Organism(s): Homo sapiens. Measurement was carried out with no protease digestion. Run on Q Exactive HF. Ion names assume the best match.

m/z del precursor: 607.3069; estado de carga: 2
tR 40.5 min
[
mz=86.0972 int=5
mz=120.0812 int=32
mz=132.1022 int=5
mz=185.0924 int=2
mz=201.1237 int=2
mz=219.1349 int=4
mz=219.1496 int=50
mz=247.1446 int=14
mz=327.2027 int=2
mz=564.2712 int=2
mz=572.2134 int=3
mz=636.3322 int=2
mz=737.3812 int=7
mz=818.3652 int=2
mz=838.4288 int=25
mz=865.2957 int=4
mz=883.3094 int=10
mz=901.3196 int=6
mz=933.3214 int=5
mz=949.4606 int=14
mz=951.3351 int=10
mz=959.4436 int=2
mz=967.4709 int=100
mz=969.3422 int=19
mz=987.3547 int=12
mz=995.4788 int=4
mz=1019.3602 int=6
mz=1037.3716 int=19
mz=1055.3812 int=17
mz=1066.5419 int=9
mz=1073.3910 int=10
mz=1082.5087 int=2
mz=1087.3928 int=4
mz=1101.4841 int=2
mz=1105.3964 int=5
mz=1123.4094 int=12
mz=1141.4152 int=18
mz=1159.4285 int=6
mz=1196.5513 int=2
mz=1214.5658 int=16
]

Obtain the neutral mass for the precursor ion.
A neutral mass of 1212.599 Da follows from (m/z − 1.00728) × 2.

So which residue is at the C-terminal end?
Leucine or isoleucine (L/I).

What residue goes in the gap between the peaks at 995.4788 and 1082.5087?
Gap: 87.0299 | Match: serine (S) | Residue mass: 87.0320

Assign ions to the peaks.
y1 +L at 132.10; y2 +S at 219.13; y6 at 636.33; y7 +T at 737.38; y8 +T at 838.43; y9 +E at 967.47; y10 +V at 1066.54; b2 +FV at 247.14; b9 at 995.48; b10 +S at 1082.51; y2-H2O at 201.12; y9-H2O at 949.46; a2 at 219.15; imm(L/I) at 86.10; imm(F) at 120.08

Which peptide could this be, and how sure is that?
FVETTRSSSSL (almost certain, 99%)

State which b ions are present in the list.
b2, b9 and b10.